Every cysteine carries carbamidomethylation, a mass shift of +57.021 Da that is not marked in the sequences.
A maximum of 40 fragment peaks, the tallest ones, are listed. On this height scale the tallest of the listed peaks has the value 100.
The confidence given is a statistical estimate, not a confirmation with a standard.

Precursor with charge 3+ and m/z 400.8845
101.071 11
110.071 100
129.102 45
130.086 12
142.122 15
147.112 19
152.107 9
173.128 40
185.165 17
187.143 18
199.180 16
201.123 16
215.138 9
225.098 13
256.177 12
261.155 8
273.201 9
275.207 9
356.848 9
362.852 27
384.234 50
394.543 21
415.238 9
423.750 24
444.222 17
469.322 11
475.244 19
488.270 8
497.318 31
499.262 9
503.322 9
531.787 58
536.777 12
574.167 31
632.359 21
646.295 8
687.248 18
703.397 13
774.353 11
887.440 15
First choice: LTVLQM[Oxidation]THNK
Conf.: 0.99
PTMs: oxidation on M6
Molecular formula: C51H89N15O16S
Calculated monoisotopic mass: 1199.6332 Da
Error: -1.3 ppm
Matched intensity: 35%
Backbone bonds with an ion: 7 of 9
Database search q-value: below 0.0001
Protein match: Optineurin (OPTN, Q96CV9)
Taxon: Homo sapiens
Assigned peaks:
147.11  y1
261.16  y2
499.26  y4
646.30  y5
774.35  y6
887.44  y7
444.22  y7++
215.14  b2
129.10  y1-H2O
130.09  y1-NH3
187.14  a2
101.07  imm Q
110.07  imm H
Probable second peptide in the scan: RVQLAEDLKK [z=3] - b2 256.18, y2 275.21, b3 384.23, b4 497.32, y5 632.36, y6 703.40

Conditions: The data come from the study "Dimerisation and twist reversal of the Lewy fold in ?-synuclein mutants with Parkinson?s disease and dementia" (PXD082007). Taxon: Homo sapiens. The digest was prepared with trypsin. Fragmentation mode: HCD.